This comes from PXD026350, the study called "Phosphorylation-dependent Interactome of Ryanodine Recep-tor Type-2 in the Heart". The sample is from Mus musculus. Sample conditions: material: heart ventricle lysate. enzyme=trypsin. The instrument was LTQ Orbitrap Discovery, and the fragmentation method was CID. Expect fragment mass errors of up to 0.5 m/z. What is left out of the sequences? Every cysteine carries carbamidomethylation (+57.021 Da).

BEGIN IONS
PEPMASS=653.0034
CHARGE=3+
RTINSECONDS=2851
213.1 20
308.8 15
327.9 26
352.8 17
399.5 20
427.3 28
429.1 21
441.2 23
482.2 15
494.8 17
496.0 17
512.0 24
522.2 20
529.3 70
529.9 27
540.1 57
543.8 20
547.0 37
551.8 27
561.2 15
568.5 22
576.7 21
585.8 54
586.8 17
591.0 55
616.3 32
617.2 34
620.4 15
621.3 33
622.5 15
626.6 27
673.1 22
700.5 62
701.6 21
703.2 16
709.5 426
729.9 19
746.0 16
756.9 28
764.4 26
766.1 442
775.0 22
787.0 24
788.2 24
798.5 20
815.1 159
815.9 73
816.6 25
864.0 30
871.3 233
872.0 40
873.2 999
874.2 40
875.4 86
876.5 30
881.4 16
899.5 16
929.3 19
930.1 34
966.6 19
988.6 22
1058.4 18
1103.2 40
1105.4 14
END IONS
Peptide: VLDVLCSLCVCHGVAVR (almost certain)
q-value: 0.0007
Source protein: Ryanodine receptor 2 (Ryr2, E9Q401)
Residues: 610-626
Taxon: Mus musculus
Observed mass: 1955.988 Da
Stretches of unproven order: V1-L2, C6-S7, C9-V10, C11-R17
Annotation: 798.5 (y(7)), 529.3 (y(9)++), 585.8 (y(10)++), 709.5 (y(12)++), 766.1 (y(13)++), 815.1 (y(14)++), 873.2 (y(15)++), 213.1 (b(2))